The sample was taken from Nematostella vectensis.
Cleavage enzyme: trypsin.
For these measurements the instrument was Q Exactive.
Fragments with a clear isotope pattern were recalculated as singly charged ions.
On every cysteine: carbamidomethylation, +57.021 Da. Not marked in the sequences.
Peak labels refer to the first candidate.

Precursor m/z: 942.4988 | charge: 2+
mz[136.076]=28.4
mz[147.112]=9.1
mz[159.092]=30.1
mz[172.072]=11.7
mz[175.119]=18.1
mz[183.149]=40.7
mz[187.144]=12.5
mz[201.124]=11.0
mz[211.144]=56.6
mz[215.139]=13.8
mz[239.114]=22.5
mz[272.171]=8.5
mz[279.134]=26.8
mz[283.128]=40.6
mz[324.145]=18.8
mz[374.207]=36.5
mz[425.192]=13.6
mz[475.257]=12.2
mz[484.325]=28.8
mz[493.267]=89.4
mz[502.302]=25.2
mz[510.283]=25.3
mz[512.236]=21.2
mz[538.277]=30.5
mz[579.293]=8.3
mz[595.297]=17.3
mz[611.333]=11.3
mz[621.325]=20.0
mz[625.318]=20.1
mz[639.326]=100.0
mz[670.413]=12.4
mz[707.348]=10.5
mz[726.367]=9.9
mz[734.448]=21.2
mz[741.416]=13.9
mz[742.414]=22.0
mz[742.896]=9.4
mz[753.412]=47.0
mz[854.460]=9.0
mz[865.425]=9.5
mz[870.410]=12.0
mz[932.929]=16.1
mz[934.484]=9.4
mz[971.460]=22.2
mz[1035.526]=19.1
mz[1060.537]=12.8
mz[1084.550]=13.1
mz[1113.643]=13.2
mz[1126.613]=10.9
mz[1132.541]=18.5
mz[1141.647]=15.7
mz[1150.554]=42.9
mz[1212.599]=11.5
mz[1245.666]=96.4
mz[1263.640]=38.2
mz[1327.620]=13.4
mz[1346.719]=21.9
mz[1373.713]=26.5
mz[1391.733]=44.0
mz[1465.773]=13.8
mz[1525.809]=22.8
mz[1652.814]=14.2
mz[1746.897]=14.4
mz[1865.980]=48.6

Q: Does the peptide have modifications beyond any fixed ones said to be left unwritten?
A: No, none.

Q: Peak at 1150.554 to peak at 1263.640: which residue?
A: A difference of 113.086 is observed; it matches leucine or isoleucine (L/I), residue mass 113.084.

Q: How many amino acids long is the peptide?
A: Its length is 16 residues.

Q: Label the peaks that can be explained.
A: 283.128: y2 | 493.267: y4 | 734.448: y6 | 1245.666: y11 | 1346.719: y12 | 215.139: b2 | 538.277: b4 | 639.326: b5 | 865.425: b7 | 1035.526: b9 | 1150.554: b10 | 1263.640: b11 | 1391.733: b12 | 475.257: y4-H2O | 1465.773: y13-H2O | 1132.541: b10-H2O | 1373.713: b12-H2O | 187.144: a2 | 510.283: a4 | 611.333: a5 | 183.149: internal PL-CO | 211.144: internal PL | 239.114: internal HT | 324.145: internal WH | 374.207: internal PLY | 425.192: internal TWH | 502.302: internal KPLY | 512.236: internal PEGID | 625.318: internal PEGIDI | 136.076: imm(Y) | 159.092: imm(W)

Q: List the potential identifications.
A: LTWHTPEGIDIKPLYT - near certain

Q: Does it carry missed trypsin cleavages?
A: None present.

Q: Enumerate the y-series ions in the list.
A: y2, y4, y6, y11 and y12.